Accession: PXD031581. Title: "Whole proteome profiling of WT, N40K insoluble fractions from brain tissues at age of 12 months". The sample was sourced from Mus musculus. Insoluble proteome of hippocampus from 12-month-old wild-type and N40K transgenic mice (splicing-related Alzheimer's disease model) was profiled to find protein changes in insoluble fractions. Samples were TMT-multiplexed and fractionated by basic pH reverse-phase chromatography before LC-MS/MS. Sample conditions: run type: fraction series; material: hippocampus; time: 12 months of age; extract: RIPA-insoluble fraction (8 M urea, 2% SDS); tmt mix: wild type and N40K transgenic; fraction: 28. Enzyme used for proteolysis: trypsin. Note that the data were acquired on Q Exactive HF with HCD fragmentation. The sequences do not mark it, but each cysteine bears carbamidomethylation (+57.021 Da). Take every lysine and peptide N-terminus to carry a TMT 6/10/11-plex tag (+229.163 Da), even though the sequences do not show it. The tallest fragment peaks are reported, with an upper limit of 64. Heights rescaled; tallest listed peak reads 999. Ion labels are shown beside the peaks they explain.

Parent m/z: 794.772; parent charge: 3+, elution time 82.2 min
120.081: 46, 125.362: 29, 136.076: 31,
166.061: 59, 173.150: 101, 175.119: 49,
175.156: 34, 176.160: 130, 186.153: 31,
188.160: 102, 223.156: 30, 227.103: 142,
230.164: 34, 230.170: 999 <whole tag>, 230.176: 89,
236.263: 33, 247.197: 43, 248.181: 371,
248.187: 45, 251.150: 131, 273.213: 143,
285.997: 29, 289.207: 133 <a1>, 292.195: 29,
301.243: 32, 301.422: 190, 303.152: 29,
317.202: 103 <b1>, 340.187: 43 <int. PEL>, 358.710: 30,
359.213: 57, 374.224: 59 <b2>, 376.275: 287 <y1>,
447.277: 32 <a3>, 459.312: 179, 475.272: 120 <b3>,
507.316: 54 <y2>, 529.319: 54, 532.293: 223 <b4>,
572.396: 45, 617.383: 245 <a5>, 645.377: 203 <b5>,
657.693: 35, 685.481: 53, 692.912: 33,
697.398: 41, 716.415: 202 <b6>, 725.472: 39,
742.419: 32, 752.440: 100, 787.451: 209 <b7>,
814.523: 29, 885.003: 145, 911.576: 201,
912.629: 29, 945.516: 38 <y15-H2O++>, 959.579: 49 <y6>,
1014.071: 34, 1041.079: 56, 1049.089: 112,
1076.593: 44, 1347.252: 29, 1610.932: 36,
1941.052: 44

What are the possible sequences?
SGTGIAAM[Oxidation]SVM[Oxidation]RPELIMK (almost certain)

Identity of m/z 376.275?
At m/z 376.275 the ion is y1, which denotes the last residue (K), charge 1+.

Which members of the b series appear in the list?
b1, b2, b3, b4, b5, b6 and b7.

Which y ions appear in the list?
y1, y2 and y6.